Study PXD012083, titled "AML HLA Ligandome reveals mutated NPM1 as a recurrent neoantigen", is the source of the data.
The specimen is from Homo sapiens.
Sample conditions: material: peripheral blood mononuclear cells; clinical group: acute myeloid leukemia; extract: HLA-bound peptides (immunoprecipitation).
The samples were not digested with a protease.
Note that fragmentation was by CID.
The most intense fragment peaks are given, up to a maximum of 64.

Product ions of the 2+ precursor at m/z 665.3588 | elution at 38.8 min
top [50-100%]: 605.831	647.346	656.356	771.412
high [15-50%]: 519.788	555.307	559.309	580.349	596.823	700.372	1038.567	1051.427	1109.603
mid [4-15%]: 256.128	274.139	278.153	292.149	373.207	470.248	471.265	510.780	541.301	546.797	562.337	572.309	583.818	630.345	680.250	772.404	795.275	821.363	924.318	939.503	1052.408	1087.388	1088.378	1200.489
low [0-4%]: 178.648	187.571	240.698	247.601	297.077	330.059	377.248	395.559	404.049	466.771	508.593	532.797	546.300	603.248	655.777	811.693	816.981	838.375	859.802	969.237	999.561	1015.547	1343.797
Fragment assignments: y3 (292.149); y6 (559.309); y7 (630.345); y10 (1015.547); b4 (471.265); b5 (572.309); b6 (700.372); b7 (771.412); b9 (939.503); b9²⁺ (470.248); b10 (1038.567); b10²⁺ (519.788); b11 (1109.603); b11²⁺ (555.307); b12²⁺ (605.831); y3-H2O (274.139); y4-H2O (373.207); y6-H2O (541.301); b10-H2O²⁺ (510.780); b11-H2O²⁺ (546.300); b11-NH3²⁺ (546.797); b12-H2O²⁺ (596.823); precursor-H2O²⁺ (656.356)
Rank 1: SVQRTQAPAVATT
ID confidence: 99%
Lower-ranked matches: n/a
Mods: none
Monoisotopic mass: 1328.7048 Da
Matched intensity: 66%
Cleavages seen: 9 of 12
Source protein: Small ribosomal subunit protein uS5 (RPS2, P15880)
Protein positions: 281-293
Species: Homo sapiens
Observed mass: 1328.703 Da
Order not fixed by the main ion series: S1-Q3, P8-A9